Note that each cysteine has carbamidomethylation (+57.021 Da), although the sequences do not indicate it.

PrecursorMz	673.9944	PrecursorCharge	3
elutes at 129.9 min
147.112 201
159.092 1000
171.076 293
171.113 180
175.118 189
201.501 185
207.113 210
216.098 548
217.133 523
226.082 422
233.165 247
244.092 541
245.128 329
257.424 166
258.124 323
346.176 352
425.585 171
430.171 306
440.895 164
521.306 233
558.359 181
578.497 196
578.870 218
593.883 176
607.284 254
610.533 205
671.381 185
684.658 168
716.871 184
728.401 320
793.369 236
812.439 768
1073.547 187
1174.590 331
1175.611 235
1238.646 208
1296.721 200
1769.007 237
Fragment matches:
147.112: y1
159.092: immonium W
216.098: a2
217.133: internal-PF-28
226.082: b2-18
244.092: b2
245.128: internal-PF
258.124: internal-WA
346.176: internal-TPF
430.171: b3
521.306: y4
607.284: internal-PFTFN
812.439: y7
1073.547: y9
1174.590: y10
Sequence: NEWATPFTFNPGHFLNK
Estimated confidence: strong, 90%
Modifications: none
Elemental formula: C96H130N24O25
Calculated mass: 2018.9639 Da
Bond coverage: 7 of 16
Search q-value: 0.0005
From protein: Cytochrome P450, family 2, subfamily P, polypeptide 6 (LOC115591593, A0A671V956)
Position in protein: 438-454
Species: Sparus aurata
Neutral mass: 2018.961 Da
Order not fixed by the main ion series: N1-E2, A4-F7, F9-N10, P11-H13, F14-N16

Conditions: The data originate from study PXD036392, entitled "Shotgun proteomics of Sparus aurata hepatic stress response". Taxon: Sparus aurata. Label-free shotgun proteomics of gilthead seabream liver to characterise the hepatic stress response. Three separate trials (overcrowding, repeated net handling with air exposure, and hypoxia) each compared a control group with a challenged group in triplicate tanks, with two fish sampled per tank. Sample conditions: material: liver; trial: net handling; time: 45 days. Proteolytic enzyme: trypsin. Instrument | Q Exactive.